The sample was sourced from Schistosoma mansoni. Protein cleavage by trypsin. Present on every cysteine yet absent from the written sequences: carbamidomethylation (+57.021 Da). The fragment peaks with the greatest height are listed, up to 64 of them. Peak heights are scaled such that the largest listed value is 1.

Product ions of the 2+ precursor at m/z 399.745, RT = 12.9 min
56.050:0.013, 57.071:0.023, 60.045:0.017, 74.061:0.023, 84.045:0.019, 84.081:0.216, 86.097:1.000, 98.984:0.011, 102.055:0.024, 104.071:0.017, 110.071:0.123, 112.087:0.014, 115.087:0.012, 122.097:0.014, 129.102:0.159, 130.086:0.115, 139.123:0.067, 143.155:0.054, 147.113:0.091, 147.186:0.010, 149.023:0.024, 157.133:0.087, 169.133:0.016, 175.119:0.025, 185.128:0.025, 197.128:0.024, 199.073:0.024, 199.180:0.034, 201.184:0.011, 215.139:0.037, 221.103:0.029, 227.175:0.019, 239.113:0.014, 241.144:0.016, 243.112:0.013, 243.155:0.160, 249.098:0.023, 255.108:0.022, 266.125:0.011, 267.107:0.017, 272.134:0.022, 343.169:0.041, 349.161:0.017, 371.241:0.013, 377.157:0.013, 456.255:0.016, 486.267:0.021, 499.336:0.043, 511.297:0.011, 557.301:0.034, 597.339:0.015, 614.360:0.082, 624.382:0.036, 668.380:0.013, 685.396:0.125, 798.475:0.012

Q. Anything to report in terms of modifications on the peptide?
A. Modifications to report: none.

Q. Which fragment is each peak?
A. 84.081 (Imm-K-NH3); 86.097 (Imm-L/I); 112.087 (Imm-R-NH3); 129.102 (y_1-H2O); 130.086 (y_1-NH3); 147.113 (y_1); 157.133 (a_2); 169.133 (PV-CO internal); 185.128 (b_2); 197.128 (PV internal); 272.134 (DR internal); 343.169 (ADR internal); 456.255 (b_4); 499.336 (y_4); 597.339 (y_5-NH3); 614.360 (y_5); 685.396 (y_6)

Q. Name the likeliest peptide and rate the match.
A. LADRPVK - 99%

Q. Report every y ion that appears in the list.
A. y1, y4, y5 and y6.

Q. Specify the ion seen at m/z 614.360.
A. mz=614.360; ion=y_5; description=the last 5 residues (DRPVK), charge 1+

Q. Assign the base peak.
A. Identity of m/z 86.097: Imm-L/I - the immonium ion of leucine or isoleucine.